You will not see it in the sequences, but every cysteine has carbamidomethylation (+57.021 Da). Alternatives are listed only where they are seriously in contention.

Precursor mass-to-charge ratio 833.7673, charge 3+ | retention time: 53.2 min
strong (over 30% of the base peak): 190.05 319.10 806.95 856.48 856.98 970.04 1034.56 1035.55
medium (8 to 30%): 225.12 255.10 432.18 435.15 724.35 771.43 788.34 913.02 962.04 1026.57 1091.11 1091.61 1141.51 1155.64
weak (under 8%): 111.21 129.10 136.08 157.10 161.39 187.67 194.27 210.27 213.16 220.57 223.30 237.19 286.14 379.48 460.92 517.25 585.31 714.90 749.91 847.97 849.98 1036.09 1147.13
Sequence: [Acetyl]-M[Oxidation]ELENIVANTVLLKAREGGGGNR, probability 0.90
Explained intensity: 70%
From protein: G protein-coupled receptor kinase 6 (GRK6, P43250)
Location: 1-23
Fragment ions: 190.05 (b1), 213.16 (internal IV), 255.10 (b2-CH4SO), 319.10 (b2), 432.18 (b3), 517.25 (y6), 724.35 (b6-CH4SO), 771.43 (y15 2+), 806.95 (y16 2+), 847.97 (y17-NH3 2+), 856.48 (y17 2+), 856.98 (y17 2+ M+1), 913.02 (y18 2+), 970.04 (y19 2+), 1034.56 (y20 2+), 1091.11 (y21 2+)

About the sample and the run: Sampled organism(s): Homo sapiens. Protease for the digest: trypsin. MS/MS fragmentation: HCD.